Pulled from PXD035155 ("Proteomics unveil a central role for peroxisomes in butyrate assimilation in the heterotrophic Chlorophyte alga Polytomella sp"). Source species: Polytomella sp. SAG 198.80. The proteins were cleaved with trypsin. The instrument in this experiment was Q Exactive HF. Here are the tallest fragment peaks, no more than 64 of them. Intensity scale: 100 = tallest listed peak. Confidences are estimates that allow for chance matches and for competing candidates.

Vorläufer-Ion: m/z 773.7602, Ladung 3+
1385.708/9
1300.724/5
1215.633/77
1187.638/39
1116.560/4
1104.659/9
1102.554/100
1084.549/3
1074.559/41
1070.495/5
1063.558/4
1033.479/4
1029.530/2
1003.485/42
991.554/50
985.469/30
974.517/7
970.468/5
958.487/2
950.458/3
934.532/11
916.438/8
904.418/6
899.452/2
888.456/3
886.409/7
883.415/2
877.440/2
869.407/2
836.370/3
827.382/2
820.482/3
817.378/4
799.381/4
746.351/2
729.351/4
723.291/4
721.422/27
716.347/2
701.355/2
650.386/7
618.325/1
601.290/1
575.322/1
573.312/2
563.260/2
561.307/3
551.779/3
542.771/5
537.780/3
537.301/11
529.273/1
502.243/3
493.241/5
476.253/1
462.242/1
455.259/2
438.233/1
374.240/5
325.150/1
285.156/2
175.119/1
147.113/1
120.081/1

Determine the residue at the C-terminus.
Lysine, symbol K.

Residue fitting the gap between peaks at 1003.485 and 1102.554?
That is a gap of 99.069, so it matches valine (V) (residue mass 99.068).

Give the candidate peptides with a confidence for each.
VSAFRPEESVIIGNVALYGAVK (confidence 99%)

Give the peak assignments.
imm F (120.081), y1 (147.113), internal IGN (285.156), y4 (374.240), internal SAFR (462.242), b9-H2O++ (493.241), b9++ (502.243), y5 (537.301), b10-H2O++ (542.771), b10++ (551.779), b5 (561.307), y6 (650.386), y7 (721.422), y8 (820.482), a8 (888.456), b8 (916.438), y9 (934.532), y10-NH3 (974.517), b9-H2O (985.469), y10 (991.554), b9 (1003.485), a10 (1074.559), b10-H2O (1084.549), b10 (1102.554), a11 (1187.638), b11 (1215.633)

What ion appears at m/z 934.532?
The ion observed at m/z 934.532 is y9. It represents the last 9 residues (NVALYGAVK), charge 1+.

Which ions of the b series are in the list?
b5, b8, b9, b10 and b11.

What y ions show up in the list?
y1, y4, y5, y6, y7, y8, y9 and y10.

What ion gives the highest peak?
m/z 1102.554 corresponds to b10, i.e. the first 10 residues (VSAFRPEESV), charge 1+.